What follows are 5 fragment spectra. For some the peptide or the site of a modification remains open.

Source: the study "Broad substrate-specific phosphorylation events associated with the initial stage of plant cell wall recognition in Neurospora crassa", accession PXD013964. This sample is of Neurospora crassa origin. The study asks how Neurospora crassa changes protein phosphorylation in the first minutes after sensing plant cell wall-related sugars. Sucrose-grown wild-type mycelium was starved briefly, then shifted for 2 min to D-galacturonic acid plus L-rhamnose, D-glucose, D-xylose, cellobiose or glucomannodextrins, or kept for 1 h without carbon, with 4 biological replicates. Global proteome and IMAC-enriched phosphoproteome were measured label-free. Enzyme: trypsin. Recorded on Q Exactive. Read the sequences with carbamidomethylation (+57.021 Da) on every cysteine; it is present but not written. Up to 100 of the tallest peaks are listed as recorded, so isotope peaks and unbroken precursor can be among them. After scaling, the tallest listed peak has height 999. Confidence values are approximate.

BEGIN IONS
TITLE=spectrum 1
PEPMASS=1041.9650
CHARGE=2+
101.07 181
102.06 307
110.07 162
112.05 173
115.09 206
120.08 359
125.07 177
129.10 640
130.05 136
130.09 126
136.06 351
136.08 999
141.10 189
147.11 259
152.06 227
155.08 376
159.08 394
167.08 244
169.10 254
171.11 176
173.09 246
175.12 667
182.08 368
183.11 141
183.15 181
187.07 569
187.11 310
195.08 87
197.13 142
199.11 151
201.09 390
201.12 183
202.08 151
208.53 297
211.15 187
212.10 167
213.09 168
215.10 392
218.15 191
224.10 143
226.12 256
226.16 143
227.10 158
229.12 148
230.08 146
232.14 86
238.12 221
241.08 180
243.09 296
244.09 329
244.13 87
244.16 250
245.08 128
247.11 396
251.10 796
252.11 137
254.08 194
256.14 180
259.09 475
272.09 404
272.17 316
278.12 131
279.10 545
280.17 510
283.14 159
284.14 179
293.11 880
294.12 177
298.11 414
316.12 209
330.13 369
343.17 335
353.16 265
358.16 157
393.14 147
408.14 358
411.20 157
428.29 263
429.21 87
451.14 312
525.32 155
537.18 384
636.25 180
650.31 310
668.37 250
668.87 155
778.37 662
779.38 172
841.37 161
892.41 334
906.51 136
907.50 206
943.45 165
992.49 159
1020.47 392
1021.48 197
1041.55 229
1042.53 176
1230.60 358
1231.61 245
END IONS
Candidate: DSSIPWS[Phospho]PIQNPASSSSSR (60%); alternatively DSS[Phospho]IPWSPIQNPASSSSSR (20%); alternatively DS[Phospho]SIPWSPIQNPASSSSSR (10%)
Same sequence; the site is what is uncertain.
Ion assignments (best match):
Imm-Q 101.07
y1 175.12
b3-H2O 272.09
y13-H3PO4++ 650.31
y8 778.37
y8 iso1 779.38
y9 892.41
y10 1020.47
y10 iso1 1021.48
y12 1230.60
y12 iso1 1231.61

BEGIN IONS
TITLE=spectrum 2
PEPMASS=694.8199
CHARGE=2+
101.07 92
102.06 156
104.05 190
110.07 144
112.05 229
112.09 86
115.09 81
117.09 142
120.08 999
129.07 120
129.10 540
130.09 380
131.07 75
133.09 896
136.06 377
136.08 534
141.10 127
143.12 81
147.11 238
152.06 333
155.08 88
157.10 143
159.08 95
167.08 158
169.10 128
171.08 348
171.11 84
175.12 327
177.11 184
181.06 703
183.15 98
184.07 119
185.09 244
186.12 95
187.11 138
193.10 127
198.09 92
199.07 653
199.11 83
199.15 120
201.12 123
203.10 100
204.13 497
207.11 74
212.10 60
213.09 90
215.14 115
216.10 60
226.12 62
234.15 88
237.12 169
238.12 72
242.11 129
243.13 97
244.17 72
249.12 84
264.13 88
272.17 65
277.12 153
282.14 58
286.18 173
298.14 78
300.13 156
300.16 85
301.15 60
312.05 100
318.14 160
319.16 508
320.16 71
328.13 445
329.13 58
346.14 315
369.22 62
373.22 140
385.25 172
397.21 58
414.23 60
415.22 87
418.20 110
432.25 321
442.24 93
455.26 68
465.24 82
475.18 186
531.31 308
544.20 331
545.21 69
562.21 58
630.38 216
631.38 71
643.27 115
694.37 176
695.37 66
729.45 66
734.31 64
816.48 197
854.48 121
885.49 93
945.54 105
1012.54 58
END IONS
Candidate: [Acetyl]-SS[Phospho]FESVVVIDGK (70%); alternatively [Acetyl]-S[Phospho]SFESVVVIDGK (25%)
Same sequence; the site is what is uncertain.
Ion assignments (best match):
a1 102.06
Imm-F 120.08
y1-H2O 129.10
y1-NH3 130.09
y1 147.11
y2-H2O 186.12
y2-NH3 187.11
b2-H3PO4 199.07
y2 204.13
int. SVV 286.18
y3-H2O 301.15
y3 319.16
y3 iso1 320.16
b3-H3PO4 346.14
int. SVVV 385.25
y4-H2O 414.23
y4-NH3 415.22
y4 432.25
b4-H3PO4 475.18
y5 531.31
b5-H3PO4 562.21
y6 630.38
y6 iso1 631.38
y7 729.45
y8 816.48

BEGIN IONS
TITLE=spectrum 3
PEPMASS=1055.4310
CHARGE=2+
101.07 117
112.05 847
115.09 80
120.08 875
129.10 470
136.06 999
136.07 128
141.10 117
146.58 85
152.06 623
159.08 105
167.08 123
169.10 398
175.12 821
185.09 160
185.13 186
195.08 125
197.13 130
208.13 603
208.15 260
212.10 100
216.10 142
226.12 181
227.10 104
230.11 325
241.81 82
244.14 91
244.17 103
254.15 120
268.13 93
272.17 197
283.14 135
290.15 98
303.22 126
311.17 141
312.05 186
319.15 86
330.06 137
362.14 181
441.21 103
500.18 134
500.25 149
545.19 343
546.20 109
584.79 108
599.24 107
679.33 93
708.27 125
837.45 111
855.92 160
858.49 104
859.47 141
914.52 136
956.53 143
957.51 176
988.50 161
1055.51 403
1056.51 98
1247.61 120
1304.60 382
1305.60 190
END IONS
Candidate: [Acetyl]-GDFS[Phospho]NYGGSDEENAEIKR (90%)
Molecular formula: C84H125N24O38P
Calculated monoisotopic mass: 2108.8324 Da
Ion assignments:
Imm-F 120.08
Imm-Y 136.07
y1 175.12
y2 303.22
b3 362.14
b5-H3PO4 545.19
b5-H3PO4 iso1 546.20
b6-H3PO4 708.27
y7 859.47
y8 988.50
y11 1247.61
y12 1304.60
y12 iso1 1305.60

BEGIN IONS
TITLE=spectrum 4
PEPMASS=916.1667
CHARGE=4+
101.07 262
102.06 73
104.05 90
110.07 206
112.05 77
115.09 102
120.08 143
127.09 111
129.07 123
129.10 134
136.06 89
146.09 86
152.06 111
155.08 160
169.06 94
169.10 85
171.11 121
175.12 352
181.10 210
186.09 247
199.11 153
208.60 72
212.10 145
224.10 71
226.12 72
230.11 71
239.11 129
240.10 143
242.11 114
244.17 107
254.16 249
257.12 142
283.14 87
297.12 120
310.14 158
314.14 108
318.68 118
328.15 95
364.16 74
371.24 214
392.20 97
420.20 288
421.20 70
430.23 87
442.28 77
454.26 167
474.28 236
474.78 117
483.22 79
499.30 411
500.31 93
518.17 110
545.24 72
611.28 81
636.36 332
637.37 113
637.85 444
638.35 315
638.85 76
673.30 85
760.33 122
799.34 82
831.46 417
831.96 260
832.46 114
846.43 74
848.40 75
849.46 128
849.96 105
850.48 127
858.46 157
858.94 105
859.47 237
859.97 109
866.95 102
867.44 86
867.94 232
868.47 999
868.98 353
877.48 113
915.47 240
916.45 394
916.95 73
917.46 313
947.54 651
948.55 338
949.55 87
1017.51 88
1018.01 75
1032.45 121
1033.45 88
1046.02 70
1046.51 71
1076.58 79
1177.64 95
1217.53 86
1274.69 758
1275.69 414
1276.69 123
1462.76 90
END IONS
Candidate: AAS[Phospho]AHPQDSGQGQQQGPGSTGTAGMPTEPTLHGAPVR (95%); alternatively AASAHPQDS[Phospho]GQGQQQGPGSTGTAGMPTEPTLHGAPVR (5%)
Same sequence; the site is what is uncertain.
Molecular formula: C147H234N49O57PS
Calculated monoisotopic mass: 3660.6377 Da
Ion assignments (best match):
Imm-Q 101.07
Imm-E 102.06
Imm-M 104.05
Imm-H 110.07
a2 115.09
int. GP-CO 127.09
int. AG 129.07
int. GP 155.08
int. AP 169.10
int. PT-CO 171.11
y1 175.12
int. PT-H2O 181.10
int. GQ 186.09
int. PT 199.11
b3-H3PO4 212.10
int. PGS-H2O 224.10
int. PQ 226.12
int. GTA 230.11
int. PGS 242.11
int. QQ 257.12
b4-H3PO4 283.14
int. PTE-H2O 310.14
int. QGQ 314.14
y6++ 318.68
int. PTE 328.15
y3 371.24
b5-H3PO4 420.20
y4 442.28
y9++ 474.28
y9++ iso1 474.78
y5 499.30
y5 iso1 500.31
b5 518.17
b12-H3PO4++ 545.24
y6 636.36
y6 iso1 637.37
y12++ 637.85
y12++ iso1 638.35
y12++ iso2 638.85
b14-H3PO4++ 673.30
b8-H3PO4 760.33
y17++ 846.43
y8 850.48
y9 947.54
y9 iso1 948.55
y9 iso2 949.55
y21++ 1017.51
y21++ iso1 1018.01
b11-H3PO4 1032.45
b11-H3PO4 iso1 1033.45
y22++ 1046.02
y22++ iso1 1046.51
y10 1076.58
y11 1177.64
b13-H3PO4 1217.53
y12 1274.69
y12 iso1 1275.69
y12 iso2 1276.69
y14 1462.76

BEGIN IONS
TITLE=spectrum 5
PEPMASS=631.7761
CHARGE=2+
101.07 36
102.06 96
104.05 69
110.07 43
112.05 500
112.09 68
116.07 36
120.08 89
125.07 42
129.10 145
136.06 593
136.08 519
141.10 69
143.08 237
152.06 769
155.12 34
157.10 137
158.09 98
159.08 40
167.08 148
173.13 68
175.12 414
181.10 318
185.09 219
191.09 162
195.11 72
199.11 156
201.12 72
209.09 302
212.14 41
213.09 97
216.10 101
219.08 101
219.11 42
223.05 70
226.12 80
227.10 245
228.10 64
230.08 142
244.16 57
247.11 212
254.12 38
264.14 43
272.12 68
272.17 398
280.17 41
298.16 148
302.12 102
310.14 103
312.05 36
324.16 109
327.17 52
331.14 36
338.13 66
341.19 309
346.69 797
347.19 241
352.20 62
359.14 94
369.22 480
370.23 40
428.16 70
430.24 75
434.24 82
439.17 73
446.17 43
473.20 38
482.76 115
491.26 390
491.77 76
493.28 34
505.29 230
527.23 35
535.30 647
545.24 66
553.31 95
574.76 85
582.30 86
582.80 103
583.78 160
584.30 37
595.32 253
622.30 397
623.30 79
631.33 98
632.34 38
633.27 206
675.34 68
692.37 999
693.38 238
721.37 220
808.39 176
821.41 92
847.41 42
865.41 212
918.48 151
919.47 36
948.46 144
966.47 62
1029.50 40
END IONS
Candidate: YT[Phospho]PEPPEPPR (99%)
Molecular formula: C54H80N13O20P
Calculated monoisotopic mass: 1261.5380 Da
Ion assignments:
Imm-E 102.06
Imm-R-NH3 112.09
Imm-Y 136.08
y1-NH3 158.09
y1 175.12
b2-H3PO4 247.11
y2 272.17
y5++ 298.16
int. PEP 324.16
y6++ 346.69
y6++ iso1 347.19
y3-NH3 352.20
y3 369.22
y3 iso1 370.23
b4-H3PO4 473.20
y5 595.32
y6-NH3 675.34
y6 692.37
y6 iso1 693.38
y7 821.41